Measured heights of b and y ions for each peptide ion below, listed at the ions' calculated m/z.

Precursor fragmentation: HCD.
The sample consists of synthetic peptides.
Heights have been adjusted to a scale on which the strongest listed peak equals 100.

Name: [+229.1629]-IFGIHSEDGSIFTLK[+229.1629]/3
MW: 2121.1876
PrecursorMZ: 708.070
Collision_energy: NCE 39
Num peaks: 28
343.254 15 b1
376.276 67 y1
399.247 45 b5++
442.763 33 b6++
489.360 46 y2
490.323 6 b2
507.285 19 b7++
547.344 56 b3
564.798 40 b8++
590.407 66 y3
593.309 36 b9++
636.825 29 b10++
660.428 100 b4
693.367 3 b11++
731.891 2 y11++
737.476 83 y4
797.487 17 b5
850.560 16 y5
884.519 2 b6
937.592 6 y6
994.613 10 y7
1013.562 1 b7
1109.640 6 y8
1128.589 2 b8
1185.610 1 b9
1238.683 3 y9
1272.642 2 b10
1325.715 5 y10

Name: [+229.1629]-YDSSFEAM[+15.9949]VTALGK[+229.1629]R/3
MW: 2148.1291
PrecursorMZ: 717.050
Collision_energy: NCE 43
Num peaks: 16
175.119 100 y1
387.263 40 y5++
393.234 28 b1
437.787 7 y6++
487.321 15 y7++
508.260 93 b2
589.398 12 y3
595.292 43 b3
682.325 95 b4
702.482 7 y4
773.519 23 y5
829.393 72 b5
874.567 27 y6
958.436 74 b6
973.636 15 y7
1029.473 35 b7

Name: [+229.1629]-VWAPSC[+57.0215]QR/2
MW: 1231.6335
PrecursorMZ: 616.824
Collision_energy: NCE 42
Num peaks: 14
175.119 72 y1
303.178 12 y2
324.150 2 y5++
329.239 100 b1
463.208 7 y3
515.318 68 b2
550.240 6 y4
586.355 88 b3
647.293 45 y5
683.408 4 b4
718.330 30 y6
770.440 14 b5
904.409 47 y7
930.471 2 b6

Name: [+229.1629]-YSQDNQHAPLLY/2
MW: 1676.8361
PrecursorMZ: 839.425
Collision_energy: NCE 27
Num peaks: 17
295.165 10 y2
505.302 46 y4
551.759 55 b7++
576.339 9 y5
587.278 100 b8++
608.324 4 b3
635.804 13 b9++
692.346 76 b10++
713.398 4 y6
723.351 13 b4
748.888 54 b11++
837.394 8 b5
955.500 3 y8
965.453 48 b6
1070.526 5 y9
1102.511 54 b7
1173.549 95 b8

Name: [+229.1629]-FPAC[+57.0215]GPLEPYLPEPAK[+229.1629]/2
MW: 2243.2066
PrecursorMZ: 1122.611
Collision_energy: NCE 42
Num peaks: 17
376.276 55 y1
377.239 72 b1
447.313 10 y2
474.291 10 b2
544.366 100 y3
545.328 13 b3
673.408 4 y4
705.359 12 b4
762.381 18 b5
770.461 35 y5
859.433 2 b6
883.545 5 y6
972.517 5 b7
1101.560 12 b8
1143.661 4 y8
1198.613 1 b9
1361.676 2 b10

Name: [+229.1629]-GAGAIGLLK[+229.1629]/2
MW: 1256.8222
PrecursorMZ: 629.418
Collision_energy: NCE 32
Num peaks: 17
287.192 21 b1
330.236 14 y4++
358.229 31 b2
376.276 79 y1
415.250 20 b3
486.287 64 b4
489.360 44 y2
599.371 68 b5
602.444 18 y3
656.393 34 b6
659.465 100 y4
769.477 53 b7
772.549 41 y5
843.586 12 y6
882.561 49 b8
900.608 44 y7
971.645 16 y8

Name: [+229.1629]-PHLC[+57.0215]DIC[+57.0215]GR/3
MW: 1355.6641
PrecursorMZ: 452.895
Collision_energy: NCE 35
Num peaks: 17
175.119 13 y1
232.140 7 y2
232.645 30 b2++
289.187 7 b3++
327.223 3 b1
369.202 6 b4++
390.660 4 y6++
392.171 27 y3
426.715 25 b5++
447.202 1 y7++
464.282 100 b2
505.255 35 y4
577.366 10 b3
620.282 36 y5
780.313 45 y6
852.424 4 b5
893.397 8 y7

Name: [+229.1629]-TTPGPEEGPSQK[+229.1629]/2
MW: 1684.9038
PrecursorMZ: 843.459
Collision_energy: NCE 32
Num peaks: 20
331.218 33 b1
376.276 22 y1
432.266 94 b2
504.334 7 y2
550.793 9 y8++
586.340 16 b4
627.830 53 y10++
678.354 18 y11++
688.419 15 y4
745.441 48 y5
812.435 20 b6
874.483 17 y6
941.478 22 b7
998.499 7 b8
1100.578 15 y8
1157.600 12 y9
1182.584 4 b10
1254.653 100 y10
1310.643 9 b11
1355.700 14 y11

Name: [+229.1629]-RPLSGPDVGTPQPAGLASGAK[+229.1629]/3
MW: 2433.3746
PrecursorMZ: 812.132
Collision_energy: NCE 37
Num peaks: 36
331.705 1 y5++
342.224 1 b4++
370.734 2 b5++
376.276 31 y1
386.271 18 b1
419.261 2 b6++
447.313 15 y2
476.774 97 b7++
500.803 25 y9++
504.334 47 y3
526.309 9 b8++
554.819 31 b9++
591.366 100 y4
605.343 48 b10++
613.359 5 y11++
653.869 9 b11++
662.403 85 y5
683.440 2 b4
717.899 44 b12++
740.462 3 b5
766.425 3 b13++
775.488 14 y6
801.944 9 b14++
830.454 14 b15++
832.509 38 y7
886.996 4 b16++
903.546 15 y8
922.515 2 b17++
952.541 31 b7
1000.599 65 y9
1051.610 5 b8
1108.631 8 b9
1128.657 2 y10
1209.679 16 b10
1225.710 6 y11
1434.790 8 b12